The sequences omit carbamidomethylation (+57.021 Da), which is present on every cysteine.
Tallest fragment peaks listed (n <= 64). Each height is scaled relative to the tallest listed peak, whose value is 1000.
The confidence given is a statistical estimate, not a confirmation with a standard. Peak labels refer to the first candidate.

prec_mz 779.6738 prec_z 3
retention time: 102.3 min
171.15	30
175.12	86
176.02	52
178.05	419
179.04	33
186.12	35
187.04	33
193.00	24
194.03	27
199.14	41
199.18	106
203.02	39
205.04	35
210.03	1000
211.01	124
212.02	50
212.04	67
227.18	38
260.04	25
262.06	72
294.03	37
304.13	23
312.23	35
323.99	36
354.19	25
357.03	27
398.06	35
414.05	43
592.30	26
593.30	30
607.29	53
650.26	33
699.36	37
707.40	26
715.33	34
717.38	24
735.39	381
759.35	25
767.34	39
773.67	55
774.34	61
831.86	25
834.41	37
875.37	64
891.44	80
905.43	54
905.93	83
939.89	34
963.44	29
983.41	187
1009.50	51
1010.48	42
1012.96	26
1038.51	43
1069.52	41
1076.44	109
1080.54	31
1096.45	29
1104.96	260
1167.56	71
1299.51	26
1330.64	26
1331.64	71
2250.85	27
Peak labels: y1 +R 175.12 | y5 607.29 | y8 +GGI 834.41 | y9 +G 891.44 | y10 +F 1038.51 | y11 +E 1167.56 | y14²⁺ +QSE(na) 767.34 | y15²⁺ +E 831.86 | y16²⁺ +S 875.37 | y17²⁺ +E 939.89 | y18²⁺ +S 983.41 | y19²⁺ +W 1076.44 | y20²⁺ +G 1104.96 | b2 +KG 186.12 | b11 1299.51 | b11²⁺ 650.26 | y20-NH3²⁺ 1096.45 | b3-H2O 354.19 | p-H2O³⁺ 773.67
Likeliest peptide: KGWSESEQSEEFGGGIATMER, carrying a sodium ion in place of a proton (+21.982 Da) at an undetermined site (prob. 0.90)
Organism: Mus musculus

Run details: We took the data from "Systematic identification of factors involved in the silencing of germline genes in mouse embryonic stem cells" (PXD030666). Organism of origin: Mus musculus. Lysis in Tris/NaCl/Triton buffer with sonication; anti-USP7 immunoprecipitation on Protein A/G magnetic beads; SDS elution; trypsin digestion; nanoLC-MS/MS on EASY-nLC 1000 coupled to a Q Exactive Plus. Experimental condition: material: embryonic stem cells; genotype: Usp7 knockout; treatment: anti-USP7 immunoprecipitation; extract: USP7 immunoprecipitate. Cleavage enzyme: trypsin. The instrument was Q Exactive Plus.